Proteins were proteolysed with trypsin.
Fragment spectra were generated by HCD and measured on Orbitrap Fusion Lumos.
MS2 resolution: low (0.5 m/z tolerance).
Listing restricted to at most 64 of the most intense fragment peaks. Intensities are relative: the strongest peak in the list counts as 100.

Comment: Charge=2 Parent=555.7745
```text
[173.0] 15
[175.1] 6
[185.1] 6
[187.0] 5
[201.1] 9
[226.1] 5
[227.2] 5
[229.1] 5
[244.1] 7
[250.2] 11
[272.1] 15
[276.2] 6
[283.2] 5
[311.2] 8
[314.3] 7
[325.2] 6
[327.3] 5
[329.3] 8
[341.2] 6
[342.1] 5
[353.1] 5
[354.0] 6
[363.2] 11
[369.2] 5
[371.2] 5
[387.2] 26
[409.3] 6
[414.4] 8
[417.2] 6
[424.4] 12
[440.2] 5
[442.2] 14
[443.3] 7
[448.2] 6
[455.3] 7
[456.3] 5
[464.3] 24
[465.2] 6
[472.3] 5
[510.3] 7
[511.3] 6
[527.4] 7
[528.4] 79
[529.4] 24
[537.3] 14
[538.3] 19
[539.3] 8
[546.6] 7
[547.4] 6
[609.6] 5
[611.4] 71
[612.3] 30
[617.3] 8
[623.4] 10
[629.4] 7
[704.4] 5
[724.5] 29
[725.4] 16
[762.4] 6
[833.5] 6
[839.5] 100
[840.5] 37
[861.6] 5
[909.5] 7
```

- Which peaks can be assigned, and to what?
  y1 +R 175.1; y2 +T 276.2; y3 +S 363.2; y4 +T 464.3; y5 +F 611.4; y6 +I 724.5; y7 +D 839.5; b2 +DG 173.0; b3 +V 272.1; b4 +D 387.2; b4-H2O 369.2; b6-H2O 629.4; a3 244.1; a5 472.3; y4 iso1 465.2; y5 iso1 612.3; y6 iso1 725.4; y7 iso1 840.5

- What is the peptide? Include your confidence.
  DGVDIFTSTR (0.99)

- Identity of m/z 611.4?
  m/z 611.4 = y5; the last 5 residues (FTSTR), charge 1+.

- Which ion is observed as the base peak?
  m/z 839.5 = y7; the last 7 residues (DIFTSTR), charge 1+.

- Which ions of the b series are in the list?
  b2, b3 and b4.